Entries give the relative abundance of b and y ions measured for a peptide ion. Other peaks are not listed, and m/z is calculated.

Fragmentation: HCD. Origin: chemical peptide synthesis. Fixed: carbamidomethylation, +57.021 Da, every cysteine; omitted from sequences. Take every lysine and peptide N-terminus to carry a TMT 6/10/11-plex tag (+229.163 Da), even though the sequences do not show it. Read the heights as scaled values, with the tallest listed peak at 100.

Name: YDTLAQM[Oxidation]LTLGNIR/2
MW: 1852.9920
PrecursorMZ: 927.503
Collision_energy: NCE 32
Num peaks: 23
175.119 46 y1+
288.203 9 y2+
393.234 30 b1+
402.246 5 y3+
459.267 16 y4+
508.260 100 b2+
572.352 15 y5+
609.308 32 b3+
673.399 14 y6+
722.392 40 b4+
731.390 2 y13++
786.483 19 y7+
793.429 35 b5+
921.488 38 b6+
933.519 25 y8+
1061.577 7 y9+
1132.614 13 y10+
1245.698 5 y11+
1346.746 20 y12+
1395.739 4 b10+
1461.773 10 y13+
1566.803 5 b12+
1679.888 6 b13+

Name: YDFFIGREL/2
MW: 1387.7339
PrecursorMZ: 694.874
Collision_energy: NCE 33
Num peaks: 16
132.102 4 y1+
261.145 5 y2+
393.234 23 b1+
417.246 4 y3+
474.267 12 y4+
508.260 100 b2+
564.806 49 b7++
587.351 8 y5+
629.327 27 b8++
655.329 27 b3+
734.420 9 y6+
802.397 46 b4+
881.488 54 y7+
915.481 21 b5+
972.503 8 b6+
996.515 13 y8+

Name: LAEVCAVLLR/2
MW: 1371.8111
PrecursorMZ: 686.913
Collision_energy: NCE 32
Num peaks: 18
175.119 99 y1+
288.203 9 y2+
343.254 87 b1+
401.287 9 y3+
414.291 33 b2+
500.355 4 y4+
543.334 49 b3+
571.393 8 y5+
642.402 33 b4+
731.423 19 y6+
802.433 19 b5+
830.492 39 y7+
873.470 63 b6+
959.534 30 y8+
972.539 69 b7+
1030.571 100 y9+
1085.623 46 b8+
1198.707 22 b9+

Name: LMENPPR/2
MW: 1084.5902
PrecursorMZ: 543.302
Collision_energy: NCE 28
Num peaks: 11
175.119 17 y1+
272.172 5 y2+
343.254 26 b1+
369.224 29 y3+
474.295 19 b2+
483.267 44 y4+
603.337 56 b3+
612.310 8 y5+
717.380 100 b4+
743.350 29 y6+
814.433 6 b5+

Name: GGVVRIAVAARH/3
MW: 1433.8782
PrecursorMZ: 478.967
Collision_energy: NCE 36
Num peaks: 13
156.077 100 y1+
344.213 4 b2+
349.729 14 b5++
441.790 2 b7++
443.282 18 b3+
454.252 4 y4+
491.324 8 b8++
526.843 8 b9++
542.350 6 b4+
553.320 6 y5+
562.361 10 b10++
624.358 8 y6+
737.442 4 y7+

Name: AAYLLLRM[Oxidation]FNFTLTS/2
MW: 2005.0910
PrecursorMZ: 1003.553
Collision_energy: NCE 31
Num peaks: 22
106.050 1 y1+
207.098 44 y2+
301.207 100 b1+
320.182 8 y3+
372.244 92 b2+
421.229 7 y4+
515.834 21 b7++
535.308 68 b3+
568.298 3 y5+
589.352 4 b8++
648.392 57 b4+
662.886 4 b9++
719.908 14 b10++
761.476 59 b5+
793.442 18 b11++
843.966 45 b12++
874.560 23 b6+
900.508 27 b13++
951.031 32 b14++
1030.661 7 b7+
1132.546 2 y9+
1358.714 2 y11+

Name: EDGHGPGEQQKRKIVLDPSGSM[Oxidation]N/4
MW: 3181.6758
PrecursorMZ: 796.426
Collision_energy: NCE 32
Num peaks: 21
133.061 8 y1+
280.096 8 y2+
334.664 2 b4++
359.213 1 b1+
363.174 2 b5++
367.128 2 y3+
424.150 2 y4+
474.240 8 b2+
531.261 2 b3+
608.234 26 y6+
668.320 3 b4+
725.342 1 b5+
750.097 1 b14+++
783.120 3 b15+++
820.815 5 b16+++
839.128 1 y19+++
859.157 100 b17+++
920.518 5 b19+++
939.526 7 b20+++
968.536 7 b21+++
1017.548 2 b22+++

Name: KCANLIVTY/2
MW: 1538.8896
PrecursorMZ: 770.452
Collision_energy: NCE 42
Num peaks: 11
182.081 4 y1+
283.129 4 y2+
466.773 100 b4++
523.315 39 b5++
579.857 10 b6++
587.428 3 b1+
629.391 1 b7++
818.496 2 b3+
932.539 18 b4+
1045.623 7 b5+
1158.707 2 b6+

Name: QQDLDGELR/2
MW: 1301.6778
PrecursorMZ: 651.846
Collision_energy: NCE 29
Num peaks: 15
175.119 22 y1+
288.203 86 y2+
358.229 14 b1+
474.267 100 y4+
486.287 7 b2+
589.294 2 y5+
601.314 61 b3+
702.378 51 y6+
714.398 9 b4+
817.405 5 y7+
829.425 93 b5+
886.447 6 b6+
945.464 11 y8+
1015.489 75 b7+
1128.573 15 b8+

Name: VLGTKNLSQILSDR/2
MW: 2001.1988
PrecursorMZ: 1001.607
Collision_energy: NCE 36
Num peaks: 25
175.119 100 y1+
290.146 5 y2+
329.239 67 b1+
377.178 13 y3+
442.323 40 b2+
490.262 12 y4+
499.344 10 b3+
603.346 10 y5+
636.408 8 b8++
700.437 40 b9++
701.914 8 y10++
756.979 34 b10++
780.949 12 y12++
813.521 17 b11++
818.437 13 y7+
837.491 36 y13++
914.551 26 b13++
931.521 7 y8+
1045.564 8 y9+
1071.693 13 b6+
1184.777 6 b7+
1402.822 6 y10+
1560.891 6 y12+
1673.975 9 y13+
1828.094 7 b13+

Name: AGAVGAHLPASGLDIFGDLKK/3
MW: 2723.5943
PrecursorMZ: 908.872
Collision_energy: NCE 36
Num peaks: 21
376.276 30 y1+
397.230 49 b7++
423.812 39 y3++
429.266 9 b3+
453.772 21 b8++
528.334 9 b4+
583.371 21 y6++
585.356 10 b5+
639.913 36 y7++
656.393 70 b6+
723.899 25 b14++
793.452 64 b7+
825.995 10 y11++
846.618 9 y3+
906.536 55 b8+
910.040 100 y13++
966.582 8 y14++
1018.666 9 y5+
1035.112 7 y15++
1165.734 11 y6+
1819.073 22 y13+

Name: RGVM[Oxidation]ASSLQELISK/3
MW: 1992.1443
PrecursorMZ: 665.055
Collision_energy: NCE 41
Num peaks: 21
222.150 1 b2++
271.684 1 b3++
345.202 4 b4++
376.276 35 y1+
380.720 2 b5++
386.271 4 b1+
424.237 7 b6++
463.308 100 y2+
467.753 14 b7++
524.295 7 b8++
576.392 52 y3+
588.324 15 b9++
652.845 11 b10++
689.476 22 y4+
818.518 13 y5+
847.466 1 b6+
934.498 5 b7+
946.577 4 y6+
1047.582 4 b8+
1175.640 1 b9+
1304.683 2 b10+

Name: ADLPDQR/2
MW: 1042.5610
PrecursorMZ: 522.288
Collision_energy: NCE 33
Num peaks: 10
175.119 6 y1+
301.207 3 b1+
303.178 100 y2+
416.234 25 b2+
515.257 3 y4+
529.318 17 b3+
628.341 12 y5+
741.398 65 b5+
743.368 1 y6+
869.457 2 b6+

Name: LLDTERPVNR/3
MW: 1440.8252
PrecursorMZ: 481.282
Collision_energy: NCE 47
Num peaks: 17
175.119 74 y1+
243.145 9 y4++
289.162 17 y2+
321.196 11 y5++
343.254 86 b1+
385.717 2 y6++
388.230 20 y3+
436.241 20 y7++
456.338 44 b2+
479.282 8 b6++
485.283 100 y4+
493.754 2 y8++
527.808 2 b7++
550.296 3 y9++
571.365 94 b3+
672.413 12 b4+
801.456 6 b5+